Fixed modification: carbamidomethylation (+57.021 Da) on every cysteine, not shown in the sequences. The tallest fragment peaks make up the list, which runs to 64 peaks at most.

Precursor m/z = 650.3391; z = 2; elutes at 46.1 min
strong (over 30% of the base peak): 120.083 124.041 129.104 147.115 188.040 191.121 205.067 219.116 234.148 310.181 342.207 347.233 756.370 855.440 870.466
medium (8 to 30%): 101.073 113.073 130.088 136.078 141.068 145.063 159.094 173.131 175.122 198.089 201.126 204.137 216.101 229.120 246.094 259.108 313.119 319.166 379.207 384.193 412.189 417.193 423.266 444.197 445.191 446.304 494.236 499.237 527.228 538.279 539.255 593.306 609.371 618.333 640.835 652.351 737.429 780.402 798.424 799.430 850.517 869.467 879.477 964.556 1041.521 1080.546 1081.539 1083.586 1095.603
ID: GM(ox)MNIQYVISK 0.90
Elemental formula: C56H94N14O17S2
Error: +21.0 ppm
Intensity explained: 31%
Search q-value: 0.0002
Precursor neutral mass: 1298.664 Da
Labelled peaks: imm Q (101.07), y1-H2O (129.10), y1-NH3 (130.09), imm Y (136.08), b2-CH4SO (141.07), y1 (147.12), b2 (205.07), y2 (234.15), y3 (347.23), y4 (446.30), b5-CH4SO (499.24), y5 (609.37), p-CH4SO 2+ (618.33), y6 (737.43), y7 (850.52), y8 (964.56), y9 (1095.60)

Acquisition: Sample conditions: material: bacterial cells; medium: meat simulation medium; time: exponential growth phase. The protein sample was treated with trypsin for digestion. Spectra were recorded on Q Exactive HF-X using HCD fragmentation.